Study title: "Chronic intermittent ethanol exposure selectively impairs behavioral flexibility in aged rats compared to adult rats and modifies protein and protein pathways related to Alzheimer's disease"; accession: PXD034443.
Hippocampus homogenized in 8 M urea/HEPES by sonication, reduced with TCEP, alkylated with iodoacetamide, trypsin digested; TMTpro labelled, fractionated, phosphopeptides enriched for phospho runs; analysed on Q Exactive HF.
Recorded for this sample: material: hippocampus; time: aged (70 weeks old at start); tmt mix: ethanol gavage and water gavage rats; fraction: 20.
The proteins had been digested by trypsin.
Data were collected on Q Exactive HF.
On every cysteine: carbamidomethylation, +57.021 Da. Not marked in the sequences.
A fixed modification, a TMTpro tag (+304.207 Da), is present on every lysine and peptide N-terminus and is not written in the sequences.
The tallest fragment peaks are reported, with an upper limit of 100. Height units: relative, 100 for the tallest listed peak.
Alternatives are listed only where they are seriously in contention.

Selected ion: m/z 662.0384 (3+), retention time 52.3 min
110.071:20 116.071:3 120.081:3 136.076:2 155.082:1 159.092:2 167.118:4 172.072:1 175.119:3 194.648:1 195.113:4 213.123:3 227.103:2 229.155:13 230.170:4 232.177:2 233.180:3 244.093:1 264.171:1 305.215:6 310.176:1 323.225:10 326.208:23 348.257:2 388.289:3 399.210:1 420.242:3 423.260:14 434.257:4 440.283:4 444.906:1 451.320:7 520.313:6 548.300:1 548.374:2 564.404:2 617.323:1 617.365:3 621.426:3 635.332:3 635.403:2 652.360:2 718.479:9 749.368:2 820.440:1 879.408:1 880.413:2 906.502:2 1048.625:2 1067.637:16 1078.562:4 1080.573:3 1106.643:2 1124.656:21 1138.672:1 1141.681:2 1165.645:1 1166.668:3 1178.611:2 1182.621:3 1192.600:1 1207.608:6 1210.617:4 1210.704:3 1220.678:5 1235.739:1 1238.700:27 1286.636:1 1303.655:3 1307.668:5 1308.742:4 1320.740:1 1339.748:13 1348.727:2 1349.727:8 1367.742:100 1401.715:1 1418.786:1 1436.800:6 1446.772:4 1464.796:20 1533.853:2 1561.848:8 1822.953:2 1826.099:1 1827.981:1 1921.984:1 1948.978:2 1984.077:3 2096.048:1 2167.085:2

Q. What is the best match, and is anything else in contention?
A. ESNKGNEPPPPPL
Estimated probability: 0.98
Could also be: none found

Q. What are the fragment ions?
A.
| m/z | ion |
|---|---|
| 1367.742 | b7 |
| 1238.700 | b6 |
| 326.208 | y3 |
| 1124.656 | b5 |
| 1464.796 | b8 |
| 1067.637 | b4 |
| 423.260 | y4 |
| 1339.748 | a7 |
| 229.155 | y2 |
| 1349.727 | b7-H2O |
| 1561.848 | b9 |
| 520.313 | y5 |
| 305.215 | tag ion |
| 1436.800 | a8 |
| 1220.678 | b6-H2O |
| 434.257 | b1 |
| 167.118 | internal-PP-CO |
| 1446.772 | b8-H2O |
| 195.113 | internal-PP |
| 617.365 | y6 |
| 635.332 | b3 |
| 1210.704 | a6 |
| 1106.643 | b5-H2O |
| 227.103 | internal-EP |
| 1533.853 | a9 |
| 172.072 | internal-GN |
| 617.323 | b3-H2O |
| 244.093 | internal-NE |

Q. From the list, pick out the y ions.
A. y2, y3, y4, y5 and y6.

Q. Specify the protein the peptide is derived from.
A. E3 ubiquitin-protein ligase KCMF1 (Kcmf1, A0A0G2JX46), residues 373 to 385 (not unique: other genes encoding it, 1).

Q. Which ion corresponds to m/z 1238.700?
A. For m/z 1238.700, the assignment is b6: the first 6 residues (ESNKGN), charge 1+.

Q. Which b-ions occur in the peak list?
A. b1, b3, b4, b5, b6, b7, b8 and b9.